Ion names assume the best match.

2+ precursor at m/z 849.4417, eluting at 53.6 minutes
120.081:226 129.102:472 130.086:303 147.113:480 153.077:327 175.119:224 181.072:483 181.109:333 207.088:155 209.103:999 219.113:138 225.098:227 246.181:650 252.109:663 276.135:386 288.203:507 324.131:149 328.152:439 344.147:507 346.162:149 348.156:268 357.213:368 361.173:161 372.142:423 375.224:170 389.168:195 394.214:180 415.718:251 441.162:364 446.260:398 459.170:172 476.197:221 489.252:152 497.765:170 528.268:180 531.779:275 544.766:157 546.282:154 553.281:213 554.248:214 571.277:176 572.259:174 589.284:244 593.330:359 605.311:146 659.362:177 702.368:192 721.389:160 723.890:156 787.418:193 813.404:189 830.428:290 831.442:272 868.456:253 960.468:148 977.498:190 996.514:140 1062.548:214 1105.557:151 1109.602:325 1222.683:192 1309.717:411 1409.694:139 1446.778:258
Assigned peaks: 147.11 = y1 +K, 246.18 = y2 +V, 375.22 = y3 +E, 446.26 = y4 +A, 593.33 = y5 +F, 721.39 = y6 +Q, 868.46 = y7 +F, 996.51 = y8 +Q, 1109.60 = y9 +L, 1222.68 = y10 +I, 1309.72 = y11 +S, 1446.78 = y12 +H, 723.89 = y12²⁺, 181.07 = b1 +[+43.0058]-H, 252.11 = b2 +A, 389.17 = b3 +H, 476.20 = b4 +S, 589.28 = b5 +I, 702.37 = b6 +L, 830.43 = b7 +Q, 415.72 = b7²⁺, 977.50 = b8 +F, 489.25 = b8²⁺, 1105.56 = b9 +Q, 553.28 = b9²⁺, 129.10 = y1-H2O, 130.09 = y1-NH3, 357.21 = y3-H2O, 571.28 = b5-H2O, 813.40 = b7-NH3, 960.47 = b8-NH3, 544.77 = b9-NH3²⁺, 153.08 = a1, 361.17 = a3, 181.11 = int(AH-CO), 207.09 = int(HS-H2O), 209.10 = int(AH), 219.11 = int(FA), 225.10 = int(HS), 276.14 = int(QF), 348.16 = int(FAE), 120.08 = imm F
Interpretation: [+43.0058]-HAHSILQFQFAEVK, firm, 99%
Modified residues: carbamylation on the N-terminus | Share of listed intensity explained: 69%

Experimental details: The specimen is from Homo sapiens. Recorded for this sample: clinical group: histologically normal; time: adult; material: monocytes; extract: basic reversed-phase peptide fractionation; method: basic reversed-phase fractionation, LTQ Orbitrap Elite; fraction: 03. The sample was digested using trypsin. Spectra were acquired by HCD fragmentation.